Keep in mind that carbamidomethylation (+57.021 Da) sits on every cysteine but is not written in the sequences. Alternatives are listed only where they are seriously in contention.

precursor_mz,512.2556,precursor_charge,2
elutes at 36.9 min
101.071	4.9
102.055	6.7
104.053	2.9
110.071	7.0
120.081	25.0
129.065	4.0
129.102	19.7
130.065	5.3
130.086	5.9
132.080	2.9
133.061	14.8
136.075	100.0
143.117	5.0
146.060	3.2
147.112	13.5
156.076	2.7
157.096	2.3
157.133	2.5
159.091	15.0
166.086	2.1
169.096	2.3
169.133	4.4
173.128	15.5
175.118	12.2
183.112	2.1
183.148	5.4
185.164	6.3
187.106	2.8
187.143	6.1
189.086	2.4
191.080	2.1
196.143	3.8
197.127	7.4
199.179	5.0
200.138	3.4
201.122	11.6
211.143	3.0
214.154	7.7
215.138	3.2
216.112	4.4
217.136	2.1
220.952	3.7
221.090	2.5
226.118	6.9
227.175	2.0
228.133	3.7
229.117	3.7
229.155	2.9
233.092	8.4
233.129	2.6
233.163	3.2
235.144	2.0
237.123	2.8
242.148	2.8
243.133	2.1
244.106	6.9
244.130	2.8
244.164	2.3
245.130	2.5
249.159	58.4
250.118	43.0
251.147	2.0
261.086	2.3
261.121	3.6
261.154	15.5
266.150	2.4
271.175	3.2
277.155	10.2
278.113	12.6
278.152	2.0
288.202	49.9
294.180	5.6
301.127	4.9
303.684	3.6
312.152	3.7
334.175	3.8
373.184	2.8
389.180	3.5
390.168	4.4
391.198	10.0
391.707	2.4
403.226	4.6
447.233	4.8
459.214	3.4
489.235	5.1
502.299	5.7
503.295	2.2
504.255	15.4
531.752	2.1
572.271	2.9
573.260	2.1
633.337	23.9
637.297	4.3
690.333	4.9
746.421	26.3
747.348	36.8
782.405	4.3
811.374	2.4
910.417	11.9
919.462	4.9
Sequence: LYGWGWNK
Confidence: high, 99%
Alternatives: n/a
Modifications: none
Chemical formula: C51H66N12O11
Precursor mass error: -0.7 ppm
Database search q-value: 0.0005
Protein's organism: Arabidopsis thaliana
Measured neutral mass: 1022.497 Da
Explained peaks: 129.10: y1-H2O; 130.09: y1-NH3; 136.08: immonium Y; 147.11: y1; 159.09: immonium W; 244.13: y2-NH3; 249.16: a2; 261.15: y2; 277.16: b2; 301.13: internal-GWG; 334.18: b3; 447.23: y3; 504.26: y4; 690.33: y5; 747.35: y6; 910.42: y7

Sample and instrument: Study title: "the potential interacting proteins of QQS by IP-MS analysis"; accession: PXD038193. Source organism: Arabidopsis thaliana. Sample details: material: anthers; time: flower stage 12-15; genotype: wild type; extract: anti-FLAG immunoprecipitation. Proteins were digested with trypsin. MS2 spectra: HCD, acquired on LTQ.